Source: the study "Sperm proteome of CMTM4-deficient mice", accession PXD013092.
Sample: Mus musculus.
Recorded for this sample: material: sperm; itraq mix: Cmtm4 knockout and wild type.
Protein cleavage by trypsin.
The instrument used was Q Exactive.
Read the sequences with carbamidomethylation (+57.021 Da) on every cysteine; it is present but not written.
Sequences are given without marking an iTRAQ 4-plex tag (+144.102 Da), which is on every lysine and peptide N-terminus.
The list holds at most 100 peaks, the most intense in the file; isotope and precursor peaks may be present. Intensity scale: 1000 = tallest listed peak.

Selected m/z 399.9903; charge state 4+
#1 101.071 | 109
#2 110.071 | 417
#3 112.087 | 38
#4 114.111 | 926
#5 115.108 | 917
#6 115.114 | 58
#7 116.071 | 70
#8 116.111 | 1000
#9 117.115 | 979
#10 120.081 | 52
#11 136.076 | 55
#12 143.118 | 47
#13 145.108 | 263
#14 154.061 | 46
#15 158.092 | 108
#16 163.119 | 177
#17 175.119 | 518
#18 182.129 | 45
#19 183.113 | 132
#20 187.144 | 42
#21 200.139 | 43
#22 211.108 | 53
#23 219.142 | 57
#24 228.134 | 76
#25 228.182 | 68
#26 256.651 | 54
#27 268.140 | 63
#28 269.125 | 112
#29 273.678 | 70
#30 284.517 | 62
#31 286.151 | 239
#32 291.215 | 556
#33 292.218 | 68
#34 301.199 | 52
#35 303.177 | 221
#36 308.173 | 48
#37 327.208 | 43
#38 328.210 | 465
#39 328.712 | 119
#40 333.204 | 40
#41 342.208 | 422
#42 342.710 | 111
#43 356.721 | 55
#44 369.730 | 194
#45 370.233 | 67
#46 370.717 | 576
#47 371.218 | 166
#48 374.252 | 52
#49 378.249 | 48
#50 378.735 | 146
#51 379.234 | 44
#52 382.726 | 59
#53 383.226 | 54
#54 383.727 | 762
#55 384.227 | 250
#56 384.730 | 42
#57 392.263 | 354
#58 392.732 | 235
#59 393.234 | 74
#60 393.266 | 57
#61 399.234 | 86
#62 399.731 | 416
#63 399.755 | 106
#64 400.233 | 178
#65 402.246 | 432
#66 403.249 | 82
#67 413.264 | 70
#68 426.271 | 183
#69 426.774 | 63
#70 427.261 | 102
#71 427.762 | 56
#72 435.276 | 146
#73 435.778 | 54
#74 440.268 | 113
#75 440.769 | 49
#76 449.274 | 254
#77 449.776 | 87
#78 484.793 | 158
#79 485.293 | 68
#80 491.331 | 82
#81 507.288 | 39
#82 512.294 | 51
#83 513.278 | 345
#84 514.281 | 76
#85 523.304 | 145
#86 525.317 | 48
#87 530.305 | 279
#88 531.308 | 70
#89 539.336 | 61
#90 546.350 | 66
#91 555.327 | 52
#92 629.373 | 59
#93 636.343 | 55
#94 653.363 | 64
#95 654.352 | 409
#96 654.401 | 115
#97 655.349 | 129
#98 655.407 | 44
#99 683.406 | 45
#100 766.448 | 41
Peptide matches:
  KEHTLAVQVQR (99%)
Modifications: only the fixed ones | Monoisotopic mass: 1595.9351 Da | Mass error: -1.9 ppm | Explained intensity: 59% | Backbone bonds with an ion: 9 of 10
Fragment assignments: 175.119 y1 | 303.177 y2 | 402.246 y3 | 530.305 y4 | 629.373 y5 | 546.350 b2 | 273.678 b2++ | 683.406 b3 | 342.208 b3++ | 392.732 b4++ | 449.274 b5++ | 484.793 b6++ | 158.092 y1-NH3 | 286.151 y2-NH3 | 512.294 y4-H2O | 513.278 y4-NH3 | 333.204 b3-H2O++ | 766.448 b4-H2O | 383.727 b4-H2O++ | 440.268 b5-H2O++ | 525.317 b7-H2O++ | 200.139 int. VQ-CO | 228.134 int. VQ | 101.071 imm Q | 110.071 imm H | 112.087 imm R-NH3 | 145.108 cleaved tag | 114.111 reporter ion | 115.108 reporter ion | 115.114 reporter ion | 116.111 reporter ion | 117.115 reporter ion | 342.710 b3++ iso1 | 384.227 b4-H2O++ iso1 | 384.730 b4-H2O++ iso2 | 393.234 b4++ iso1 | 403.249 y3 iso1 | 440.769 b5-H2O++ iso1 | 449.776 b5++ iso1 | 485.293 b6++ iso1 | 514.281 y4-NH3 iso1 | 531.308 y4 iso1